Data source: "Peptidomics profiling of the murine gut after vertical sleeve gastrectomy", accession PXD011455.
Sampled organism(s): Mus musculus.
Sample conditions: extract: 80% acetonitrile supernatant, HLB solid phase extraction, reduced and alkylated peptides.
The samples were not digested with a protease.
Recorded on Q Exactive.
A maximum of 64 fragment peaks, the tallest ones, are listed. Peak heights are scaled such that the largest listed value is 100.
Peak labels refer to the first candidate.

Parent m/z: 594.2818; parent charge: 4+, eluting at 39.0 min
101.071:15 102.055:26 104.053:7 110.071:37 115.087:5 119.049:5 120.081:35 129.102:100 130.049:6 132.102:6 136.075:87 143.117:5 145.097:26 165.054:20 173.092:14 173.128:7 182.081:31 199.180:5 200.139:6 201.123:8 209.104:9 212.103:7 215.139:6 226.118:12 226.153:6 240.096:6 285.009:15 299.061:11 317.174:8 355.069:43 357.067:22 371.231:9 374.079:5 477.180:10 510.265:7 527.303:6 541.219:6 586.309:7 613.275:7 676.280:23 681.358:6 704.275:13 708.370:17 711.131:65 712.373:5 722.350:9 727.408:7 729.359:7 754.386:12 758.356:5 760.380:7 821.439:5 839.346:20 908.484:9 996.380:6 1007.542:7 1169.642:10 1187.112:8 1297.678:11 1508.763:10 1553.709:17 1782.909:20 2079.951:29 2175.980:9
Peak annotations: 102.055 = imm E, 110.071 = imm H, 136.075 = imm Y, 145.097 = a2, 173.092 = b2, 182.081 = y1, 226.118 = b3-H2O, 541.219 = b5, 676.280 = a6, 681.358 = y12-NH3++, 704.275 = b6, 708.370 = y6, 754.386 = y13++, 758.356 = y19+++, 821.439 = y7, 908.484 = y8, 996.380 = b8, 1007.542 = y9, 2079.951 = b18, 2175.980 = b19-NH3
Candidates:
- TAAHC[Carbamidomethyl]YYEENKVSLGKNNLY	firm
PTMs: carbamidomethylation on C5
Calculated monoisotopic mass: 2373.1059 Da
Share of listed intensity explained: 38%
Bond coverage: 12 of 19
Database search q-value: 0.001
Order not fixed by the main ion series: A3-C5, E9-K11, G15-N18